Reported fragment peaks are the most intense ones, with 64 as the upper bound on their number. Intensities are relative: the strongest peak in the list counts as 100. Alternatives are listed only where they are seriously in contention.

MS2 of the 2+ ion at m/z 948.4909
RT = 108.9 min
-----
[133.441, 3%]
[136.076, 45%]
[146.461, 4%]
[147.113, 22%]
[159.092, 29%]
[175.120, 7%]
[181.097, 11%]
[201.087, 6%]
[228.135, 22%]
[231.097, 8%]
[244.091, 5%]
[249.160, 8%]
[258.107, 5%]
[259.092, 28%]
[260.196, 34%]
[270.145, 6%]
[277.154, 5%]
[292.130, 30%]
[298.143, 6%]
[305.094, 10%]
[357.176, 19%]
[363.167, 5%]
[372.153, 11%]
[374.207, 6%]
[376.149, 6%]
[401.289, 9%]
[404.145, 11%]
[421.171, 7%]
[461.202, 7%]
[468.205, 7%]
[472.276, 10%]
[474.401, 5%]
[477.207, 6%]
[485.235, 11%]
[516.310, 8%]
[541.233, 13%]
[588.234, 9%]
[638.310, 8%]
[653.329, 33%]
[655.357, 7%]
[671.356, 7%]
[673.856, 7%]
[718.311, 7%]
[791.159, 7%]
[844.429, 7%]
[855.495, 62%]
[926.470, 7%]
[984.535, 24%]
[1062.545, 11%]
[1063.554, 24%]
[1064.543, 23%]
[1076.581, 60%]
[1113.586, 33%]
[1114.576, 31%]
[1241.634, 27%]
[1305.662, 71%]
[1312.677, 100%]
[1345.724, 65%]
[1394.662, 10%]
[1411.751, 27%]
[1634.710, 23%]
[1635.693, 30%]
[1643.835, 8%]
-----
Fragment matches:
- y1 +R, 175.12
- y3 +LL, 401.29
- y4 +D, 516.31
- y7 +PLE, 855.50
- y8 +E, 984.54
- y9 +E, 1113.59
- y10 +Q, 1241.63
- y11 +A, 1312.68
- y12 +V, 1411.75
- b2 +LN, 228.14
- b3 +E, 357.18
- b4 +Q, 485.24
- b4-NH3, 468.21
- b6-NH3, 638.31
- int NEQ, 372.15
Likeliest peptide: LNEQVAQEEPLEDLLR
Posterior probability: 99%
Other possibilities: none
Modified residues: none; Chemical formula: C81H134N22O30; Mass error: +1.9 ppm; Cleavages seen: 11 of 15; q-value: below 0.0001; Neutral mass: 1894.967 Da; Order not shown by the fragments: L1-N2, P10-E12

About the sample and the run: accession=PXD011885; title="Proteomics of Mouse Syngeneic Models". The analysed material came from Mus musculus. Sample details: strain: EMT6; tumor type: breast cancer; extract: membrane-enriched fraction. The sample was digested using trypsin. Which instrument and fragmentation? Q Exactive and HCD.